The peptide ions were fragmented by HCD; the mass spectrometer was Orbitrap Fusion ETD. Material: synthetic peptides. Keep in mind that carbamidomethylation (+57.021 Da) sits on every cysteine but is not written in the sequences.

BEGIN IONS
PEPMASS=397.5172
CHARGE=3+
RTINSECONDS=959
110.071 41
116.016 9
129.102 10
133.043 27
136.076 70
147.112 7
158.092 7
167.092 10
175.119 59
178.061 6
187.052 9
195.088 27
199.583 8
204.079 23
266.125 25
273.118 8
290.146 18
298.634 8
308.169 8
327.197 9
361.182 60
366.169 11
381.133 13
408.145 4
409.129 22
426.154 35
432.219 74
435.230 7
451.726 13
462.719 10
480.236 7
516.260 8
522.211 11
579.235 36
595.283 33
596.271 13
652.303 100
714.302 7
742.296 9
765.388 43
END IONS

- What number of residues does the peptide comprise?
  Its length is 11 residues.

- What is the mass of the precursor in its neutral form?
  Evaluating 3 × (m/z − 1.00728) gives 1189.530 Da.

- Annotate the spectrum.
  175.119  y1+ +R
290.146  y2+ +D
361.182  y3+ +A
432.219  y4+ +A
595.283  y5+ +Y
652.303  y6+ +G
765.388  y7+ +L
451.726  y8++ +H
480.236  y9++ +G
426.154  b4+
298.634  b6++ +LG
158.092  y1-NH3+
273.118  y2-NH3+
408.145  b4-H2O+
133.043  a1+
204.079  a2+
167.092  int(GH-CO)
195.088  int(GH)
266.125  int(AGH)
308.169  int(GHL)
110.071  imm. H
136.076  imm. Y

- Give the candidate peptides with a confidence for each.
  CAGHLGYAADR [99%]

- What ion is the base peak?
  It is y6+ at m/z 652.303: the last 6 residues (GYAADR), charge 1+.